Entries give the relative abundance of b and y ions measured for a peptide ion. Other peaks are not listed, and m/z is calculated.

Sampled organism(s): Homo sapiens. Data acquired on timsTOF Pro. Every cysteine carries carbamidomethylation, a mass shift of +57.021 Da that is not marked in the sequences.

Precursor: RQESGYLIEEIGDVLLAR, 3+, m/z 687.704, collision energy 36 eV
359.24 37 y(3)
414.21 25 b(3)
417.71 29 b(7)(2+)
472.32 34 y(4)
538.77 35 b(9)(2+)
558.26 4 b(5)
571.39 46 y(5)
686.42 30 y(6)
721.33 57 b(6)
743.44 75 y(7)
834.41 95 b(7)
856.53 32 y(8)
947.49 31 b(8)
985.57 100 y(9)
1076.54 34 b(9)
1114.61 63 y(10)
1205.58 16 b(10)
1318.66 8 b(11)

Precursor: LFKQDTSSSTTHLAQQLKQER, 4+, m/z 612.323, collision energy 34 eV
367.20 8 b(6)(2+)
432.22 91 y(3)
500.78 94 y(8)(2+)
557.32 98 y(9)(2+)
560.32 81 y(4)
625.85 100 y(10)(2+)
667.32 76 b(12)(2+)
673.40 61 y(5)
676.38 78 y(11)(2+)
726.90 61 y(12)(2+)
770.42 75 y(13)(2+)
801.46 73 y(6)
813.93 71 y(14)(2+)
857.45 73 y(15)(2+)
907.97 74 y(16)(2+)
929.52 79 y(7)
965.48 17 y(17)(2+)
1000.55 92 y(8)
1029.51 85 y(18)(2+)
1113.64 40 y(9)
1539.82 8 y(13)

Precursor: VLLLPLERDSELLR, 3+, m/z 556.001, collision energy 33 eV
326.24 60 b(3)
401.29 43 y(3)
444.75 78 y(7)(2+)
530.33 63 y(4)
614.34 63 y(10)(2+)
617.36 69 y(5)
670.88 79 y(11)(2+)
727.42 100 y(12)(2+)
732.39 54 y(6)
783.96 90 y(13)(2+)

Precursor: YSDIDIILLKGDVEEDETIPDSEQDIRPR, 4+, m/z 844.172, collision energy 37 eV
366.13 81 b(3)
457.25 36 y(7)(2+)
479.21 62 b(4)
606.80 61 y(10)(2+)
663.34 90 y(11)(2+)
713.87 75 y(12)(2+)
778.39 55 y(13)(2+)
835.90 61 y(14)(2+)
852.44 100 b(15)(2+)
964.95 70 y(16)(2+)
1000.52 37 y(8)
1071.99 36 y(18)(2+)
1100.50 71 y(19)(2+)

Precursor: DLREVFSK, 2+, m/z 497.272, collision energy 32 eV
381.21 37 y(3)
385.22 61 b(3)
514.26 98 b(4)
613.33 100 b(5)
760.40 71 b(6)
847.43 63 b(7)

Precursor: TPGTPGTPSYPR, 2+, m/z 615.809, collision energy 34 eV
256.13 63 b(3)
272.17 67 y(2)
357.18 51 b(4)
522.27 50 y(4)
619.32 33 y(5)
720.37 39 y(6)
777.39 47 y(7)
874.44 100 y(8)
1032.51 33 y(10)